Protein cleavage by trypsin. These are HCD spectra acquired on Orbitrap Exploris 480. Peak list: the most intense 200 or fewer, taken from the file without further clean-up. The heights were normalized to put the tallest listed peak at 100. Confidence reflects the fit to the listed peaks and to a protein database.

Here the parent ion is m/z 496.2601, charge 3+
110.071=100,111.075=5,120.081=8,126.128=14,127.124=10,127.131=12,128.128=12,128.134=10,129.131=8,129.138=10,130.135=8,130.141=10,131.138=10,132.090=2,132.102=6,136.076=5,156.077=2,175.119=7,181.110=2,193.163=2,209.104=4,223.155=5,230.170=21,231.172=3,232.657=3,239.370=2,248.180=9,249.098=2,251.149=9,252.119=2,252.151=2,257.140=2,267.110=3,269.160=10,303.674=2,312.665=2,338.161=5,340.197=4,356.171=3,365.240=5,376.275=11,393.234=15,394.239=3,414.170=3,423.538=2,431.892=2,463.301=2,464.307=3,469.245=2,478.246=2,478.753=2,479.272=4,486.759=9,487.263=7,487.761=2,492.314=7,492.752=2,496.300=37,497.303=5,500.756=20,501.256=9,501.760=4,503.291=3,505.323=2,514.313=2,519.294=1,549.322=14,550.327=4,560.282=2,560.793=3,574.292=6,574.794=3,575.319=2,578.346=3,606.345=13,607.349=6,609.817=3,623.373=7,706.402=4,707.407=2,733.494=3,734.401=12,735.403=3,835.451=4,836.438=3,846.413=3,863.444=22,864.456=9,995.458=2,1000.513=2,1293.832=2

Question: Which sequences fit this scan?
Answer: (tmt)-YVGGQEHFAHL, 0.99

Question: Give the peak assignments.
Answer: 132.102 is y1, 269.160 is y2, 340.197 is y3, 312.665 is y5^2, 995.458 is y9, 393.234 is b1, 549.322 is b3, 606.345 is b4, 734.401 is b5, 863.444 is b6, 1000.513 is b7, 500.756 is b7^2, 574.292 is b8^2, 609.817 is b9^2, 251.149 is y2-18, 846.413 is b6-17, 365.240 is a1, 464.307 is a2, 578.346 is a4, 835.451 is a6, 181.110 is int. AH-28, 209.104 is int. AH, 249.098 is int. EH-18, 267.110 is int. EH, 356.171 is int. HFA, 110.071 is imm(H), 120.081 is imm(F), 136.076 is imm(Y), 230.170 is tag ion, 126.128 is reporter, 127.124 is reporter, 127.131 is reporter, 128.128 is reporter, 128.134 is reporter, 129.131 is reporter, 129.138 is reporter, 130.135 is reporter, 130.141 is reporter, 131.138 is reporter, 111.075 is imm(H)+i, 231.172 is tag ion+i, 252.151 is y2-18+i, 394.239 is b1+i, 501.256 is b7^2+i, 501.760 is b7^2+2i, 550.327 is b3+i, 574.794 is b8^2+i, 607.349 is b4+i, 735.403 is b5+i

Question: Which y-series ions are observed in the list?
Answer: y1, y2, y3, y5 and y9.